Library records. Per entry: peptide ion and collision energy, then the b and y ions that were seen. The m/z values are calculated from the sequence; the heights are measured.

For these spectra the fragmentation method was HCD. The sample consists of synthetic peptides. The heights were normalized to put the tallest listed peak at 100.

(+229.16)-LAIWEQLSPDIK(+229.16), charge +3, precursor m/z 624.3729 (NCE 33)
343.254 ... 4 [b1]
351.223 ... 47 [y4(2+)]
376.276 ... 32 [y1]
394.739 ... 11 [y5(2+)]
414.291 ... 13 [b2]
489.360 ... 42 [y2]
527.375 ... 58 [b3]
604.387 ... 25 [y3]
701.440 ... 100 [y4]
713.455 ... 46 [b4]
788.472 ... 39 [y5]
842.497 ... 36 [b5]
901.556 ... 7 [y6]
970.556 ... 48 [b6]
1029.614 ... 1 [y7]
1083.640 ... 8 [b7]
1170.672 ... 9 [b8]

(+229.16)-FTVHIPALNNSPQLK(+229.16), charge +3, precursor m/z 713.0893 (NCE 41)
357.710 ... 47 [b4(2+)]
376.276 ... 65 [y1]
377.239 ... 10 [b1]
414.252 ... 11 [b5(2+)]
458.277 ... 5 [y6(2+)]
462.779 ... 5 [b6(2+)]
478.286 ... 40 [b2]
489.360 ... 34 [y2]
498.297 ... 7 [b7(2+)]
554.839 ... 2 [b8(2+)]
577.355 ... 100 [b3]
611.861 ... 2 [b9(2+)]
617.418 ... 13 [y3]
712.427 ... 5 [y11(2+)]
801.503 ... 13 [y5]
827.498 ... 19 [b5]
881.496 ... 1 [b14(2+)]
915.546 ... 5 [y6]
1029.589 ... 4 [y7]
1142.673 ... 1 [y8]
1310.763 ... 1 [y10]

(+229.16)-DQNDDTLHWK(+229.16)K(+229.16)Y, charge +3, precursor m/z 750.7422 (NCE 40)
182.081 ... 5 [y1]
345.197 ... 99 [b1]
448.802 ... 12 [y3(2+)]
473.256 ... 29 [b2]
539.339 ... 46 [y2]
541.842 ... 24 [y4(2+)]
584.775 ... 5 [b8(2+)]
587.299 ... 18 [b3]
610.371 ... 35 [y5(2+)]
666.913 ... 6 [y6(2+)]
702.326 ... 59 [b4]
717.437 ... 18 [y7(2+)]
774.951 ... 8 [y8(2+)]
817.353 ... 100 [b5]
856.444 ... 6 [b10(2+)]
889.486 ... 5 [y10(2+)]
896.597 ... 26 [y3]
918.400 ... 56 [b6]
1031.484 ... 37 [b7]
1082.676 ... 27 [y4]
1168.543 ... 21 [b8]
1219.735 ... 7 [y5]

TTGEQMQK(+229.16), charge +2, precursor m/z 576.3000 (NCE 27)
203.103 ... 26 [b2]
260.124 ... 9 [b3]
376.276 ... 68 [y1]
382.220 ... 29 [y4(2+)]
389.167 ... 27 [b4]
475.252 ... 25 [y6(2+)]
504.334 ... 100 [y2]
517.225 ... 19 [b5]
525.776 ... 21 [y7(2+)]
635.375 ... 97 [y3]
648.266 ... 14 [b6]
763.433 ... 51 [y4]
776.324 ... 10 [b7]
949.497 ... 36 [y6]

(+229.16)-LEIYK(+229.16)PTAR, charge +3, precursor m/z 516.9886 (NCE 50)
175.119 ... 72 [y1]
246.156 ... 12 [y2]
343.254 ... 38 [b1]
347.204 ... 3 [y3]
401.261 ... 2 [y5(2+)]
444.257 ... 23 [y4]
472.297 ... 100 [b2]
482.793 ... 1 [y6(2+)]
553.355 ... 6 [b5(2+)]
585.381 ... 34 [b3]
748.444 ... 13 [b4]
801.514 ... 3 [y5]
964.578 ... 5 [y6]
1077.662 ... 2 [y7]
1206.704 ... 1 [y8]

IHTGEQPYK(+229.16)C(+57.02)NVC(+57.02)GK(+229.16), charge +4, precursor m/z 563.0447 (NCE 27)
251.150 ... 14 [b2]
297.168 ... 20 [y3(2+)]
333.664 ... 12 [b6(2+)]
346.702 ... 5 [y4(2+)]
352.198 ... 3 [b3]
376.276 ... 7 [y1]
382.190 ... 9 [b7(2+)]
428.570 ... 5 [b9(3+)]
433.297 ... 57 [y2]
463.722 ... 1 [b8(2+)]
481.913 ... 2 [b10(3+)]
483.739 ... 2 [y6(2+)]
496.269 ... 7 [y8(3+)]
519.928 ... 5 [b11(3+)]
528.619 ... 14 [y9(3+)]
538.262 ... 12 [b5]
552.950 ... 40 [b12(3+)]
593.328 ... 100 [y3]
642.351 ... 28 [b9(2+)]
662.367 ... 15 [y7(2+)]
666.321 ... 36 [b6]
692.396 ... 11 [y4]
722.366 ... 10 [b10(2+)]
743.899 ... 3 [y8(2+)]
779.388 ... 24 [b11(2+)]
792.426 ... 10 [y9(2+)]
806.439 ... 3 [y5]
828.922 ... 12 [b12(2+)]
966.470 ... 2 [y6]